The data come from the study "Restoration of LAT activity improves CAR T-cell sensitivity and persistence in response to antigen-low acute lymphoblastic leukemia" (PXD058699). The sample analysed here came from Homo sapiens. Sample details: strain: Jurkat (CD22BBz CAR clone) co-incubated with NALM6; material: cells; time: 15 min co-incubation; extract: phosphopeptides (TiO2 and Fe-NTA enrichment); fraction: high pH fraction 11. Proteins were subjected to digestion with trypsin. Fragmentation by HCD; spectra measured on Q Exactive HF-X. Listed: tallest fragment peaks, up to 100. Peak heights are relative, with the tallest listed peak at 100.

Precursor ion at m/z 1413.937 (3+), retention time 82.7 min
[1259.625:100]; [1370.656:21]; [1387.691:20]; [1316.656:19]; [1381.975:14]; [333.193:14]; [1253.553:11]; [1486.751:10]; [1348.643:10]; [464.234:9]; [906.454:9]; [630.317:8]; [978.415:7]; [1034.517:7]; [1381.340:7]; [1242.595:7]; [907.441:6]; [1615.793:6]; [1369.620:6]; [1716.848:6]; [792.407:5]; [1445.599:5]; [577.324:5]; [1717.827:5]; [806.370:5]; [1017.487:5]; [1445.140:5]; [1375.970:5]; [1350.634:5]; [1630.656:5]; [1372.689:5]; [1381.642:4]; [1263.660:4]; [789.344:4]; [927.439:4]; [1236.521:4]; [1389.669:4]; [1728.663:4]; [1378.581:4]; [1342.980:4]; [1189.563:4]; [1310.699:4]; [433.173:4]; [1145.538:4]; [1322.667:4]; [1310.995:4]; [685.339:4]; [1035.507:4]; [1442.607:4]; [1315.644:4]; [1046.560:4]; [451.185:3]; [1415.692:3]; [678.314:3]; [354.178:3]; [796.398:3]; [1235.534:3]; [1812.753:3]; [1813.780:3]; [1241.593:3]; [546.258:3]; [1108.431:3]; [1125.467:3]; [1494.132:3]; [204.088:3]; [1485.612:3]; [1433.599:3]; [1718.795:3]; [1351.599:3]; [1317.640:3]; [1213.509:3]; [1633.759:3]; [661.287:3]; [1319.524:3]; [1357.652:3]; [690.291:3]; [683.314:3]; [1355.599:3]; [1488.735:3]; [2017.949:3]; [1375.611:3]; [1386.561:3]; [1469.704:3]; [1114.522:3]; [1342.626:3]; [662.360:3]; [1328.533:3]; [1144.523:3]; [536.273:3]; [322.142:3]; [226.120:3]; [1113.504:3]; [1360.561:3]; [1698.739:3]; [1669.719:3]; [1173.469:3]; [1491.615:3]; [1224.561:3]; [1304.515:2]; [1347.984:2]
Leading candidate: YGTELNQGDM[Oxidation]KPPSYDS[Phospho]DEGNETEVQPQQNSQLMWK, toss-up; else YGTELNQGDM[Oxidation]KPPS[Phospho]YDSDEGNETEVQPQQNSQLMWK, long shot
Observed mass: 4238.789 Da
Interpreted peaks (best match): {"1259.625": "y10", "1370.656": "y11-NH3", "1387.691": "y11", "333.193": "y2", "1253.553": "b11", "1486.751": "y12", "464.234": "y3", "906.454": "y7", "630.317": "y10++", "978.415": "b9", "1034.517": "y8", "1242.595": "y10-NH3", "1615.793": "y13", "1716.848": "y14", "792.407": "y6", "1445.599": "y24++", "577.324": "y4", "806.370": "b7", "1017.487": "y8-NH3", "1445.140": "y25-H3PO4++", "789.344": "b7-NH3", "1236.521": "b11-NH3", "433.173": "b4-H2O", "1145.538": "y9-NH3", "685.339": "y11-H2O++", "451.185": "b4", "678.314": "b6", "354.178": "internal QPQ", "1235.534": "b11-H2O", "546.258": "b5-H2O", "1108.431": "b10-NH3", "1125.467": "b10", "1494.132": "y25++", "1485.612": "y25-NH3++", "1213.509": "b22-H3PO4++", "1633.759": "b15-CH4SO", "661.287": "b6-NH3", "683.314": "internal PQQNSQ", "1328.533": "b24-H3PO4++", "322.142": "b3", "226.120": "internal QP"}